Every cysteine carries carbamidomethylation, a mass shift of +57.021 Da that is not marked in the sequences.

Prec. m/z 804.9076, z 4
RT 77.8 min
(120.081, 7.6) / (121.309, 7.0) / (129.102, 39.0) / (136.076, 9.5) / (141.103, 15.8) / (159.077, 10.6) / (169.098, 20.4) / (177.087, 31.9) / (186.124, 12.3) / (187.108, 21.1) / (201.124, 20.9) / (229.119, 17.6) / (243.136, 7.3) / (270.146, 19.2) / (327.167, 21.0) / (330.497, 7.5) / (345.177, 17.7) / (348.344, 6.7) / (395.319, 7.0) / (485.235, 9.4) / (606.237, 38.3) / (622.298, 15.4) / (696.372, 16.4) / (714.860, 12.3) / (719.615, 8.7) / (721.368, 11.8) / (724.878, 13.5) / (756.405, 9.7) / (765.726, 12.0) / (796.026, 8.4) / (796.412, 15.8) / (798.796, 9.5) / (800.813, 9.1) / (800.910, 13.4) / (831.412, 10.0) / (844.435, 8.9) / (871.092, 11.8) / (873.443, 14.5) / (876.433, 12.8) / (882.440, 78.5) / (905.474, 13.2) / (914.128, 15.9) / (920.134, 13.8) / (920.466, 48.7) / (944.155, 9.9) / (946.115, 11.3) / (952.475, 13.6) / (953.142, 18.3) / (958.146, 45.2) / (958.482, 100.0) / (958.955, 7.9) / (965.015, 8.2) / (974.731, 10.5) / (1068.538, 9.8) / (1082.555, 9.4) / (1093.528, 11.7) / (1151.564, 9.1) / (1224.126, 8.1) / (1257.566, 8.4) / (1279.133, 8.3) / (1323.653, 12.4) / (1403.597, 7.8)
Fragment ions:
y2: 177.087
y4: 345.177
b2: 229.119
b5: 485.235
b6: 622.298
b7: 721.368
b11: 1093.528
b14^2: 696.372
b15^2: 724.878
b26^3: 882.440
b27^3: 920.134
b28^3: 958.146
y2-H2O: 159.077
y4-H2O: 327.167
a2: 201.124
PAT internal: 270.146
imm F: 120.081
b28^3 iso1: 958.482
Best hit: DLANAHVDSVAGKLGPDGKVHTEFGEINPATG (90%)
Elemental formula: C139H218N40O48
Monoisotopic mass: 3215.5847 Da
Mass error: +5.1 ppm
Cleavages seen: 11 of 31
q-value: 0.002
Measured neutral mass: 3215.601 Da

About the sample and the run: Sample: Trichoplusia ni. The proteins had been digested by Asp-N. These are HCD spectra acquired on Orbitrap Exploris 480.